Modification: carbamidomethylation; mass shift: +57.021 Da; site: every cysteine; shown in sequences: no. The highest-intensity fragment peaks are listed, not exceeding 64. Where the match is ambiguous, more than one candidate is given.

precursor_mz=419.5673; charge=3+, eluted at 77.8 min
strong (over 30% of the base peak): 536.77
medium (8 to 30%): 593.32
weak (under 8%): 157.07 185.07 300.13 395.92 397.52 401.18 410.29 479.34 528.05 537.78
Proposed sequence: ALDYLENFK[Label:13C(6)15N(2)]K[Label:13C(6)15N(2)] (confidence 0.90)
Formula: C46[13C]12H89N9[15N]4O17
Mass error: +1.4 ppm
Protein: Methylenetetrahydrofolate--tRNA-(uracil-5-)-methyltransferase TrmFO (trmFO, A6QGF1)
Position in protein: 424-433
Taxon: Staphylococcus aureus
Order taken from the database: Y4-K10
Labelled peaks:
- 479.34: y7^2
- 536.77: y8^2
- 593.32: y9^2
- 185.07: b2
- 300.13: b3
- 401.18: b7-H2O^2
- 157.07: a2

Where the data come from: Origin (species): Staphylococcus aureus subsp. aureus str. Newman. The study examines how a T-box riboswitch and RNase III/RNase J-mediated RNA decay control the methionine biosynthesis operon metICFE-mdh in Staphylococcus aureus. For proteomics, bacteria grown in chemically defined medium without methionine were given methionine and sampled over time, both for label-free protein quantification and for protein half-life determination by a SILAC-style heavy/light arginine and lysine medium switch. Digested with trypsin. For these spectra the fragmentation method was CID. Fragment tolerance: 0.5 m/z.